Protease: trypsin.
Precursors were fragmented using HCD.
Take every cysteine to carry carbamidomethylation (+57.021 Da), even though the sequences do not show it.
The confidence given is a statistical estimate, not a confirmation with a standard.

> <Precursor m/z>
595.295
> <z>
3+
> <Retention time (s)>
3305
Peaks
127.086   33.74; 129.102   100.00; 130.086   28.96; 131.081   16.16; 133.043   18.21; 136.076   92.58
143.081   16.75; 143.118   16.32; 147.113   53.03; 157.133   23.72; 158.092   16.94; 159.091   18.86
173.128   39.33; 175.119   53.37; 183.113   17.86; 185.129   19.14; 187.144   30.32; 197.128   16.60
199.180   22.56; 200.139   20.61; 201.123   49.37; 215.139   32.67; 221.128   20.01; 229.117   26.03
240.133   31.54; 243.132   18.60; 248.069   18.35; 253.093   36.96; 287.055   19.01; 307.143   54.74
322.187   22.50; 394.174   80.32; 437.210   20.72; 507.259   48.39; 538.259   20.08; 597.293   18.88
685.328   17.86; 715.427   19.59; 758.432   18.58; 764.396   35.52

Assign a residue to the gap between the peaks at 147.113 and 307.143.
gap=160.030; residue=cysteine (C) with carbamidomethylation; residue mass=160.031

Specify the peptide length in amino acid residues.
Length: 16 residues.

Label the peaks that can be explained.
{"y1": 147.113, "y2": 307.143, "y3": 394.174, "y4": 507.259, "y7": 764.396, "b2": 185.129, "b3": 322.187, "b4": 437.210, "b5": 538.259, "b6": 685.328, "y1-H2O": 129.102, "y1-NH3": 130.086, "a2": 157.133, "Imm-C(cam)": 133.043}

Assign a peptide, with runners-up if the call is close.
#1 ALHDTFSTFGSILSCK (99%)

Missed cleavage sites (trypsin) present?
No missed cleavages.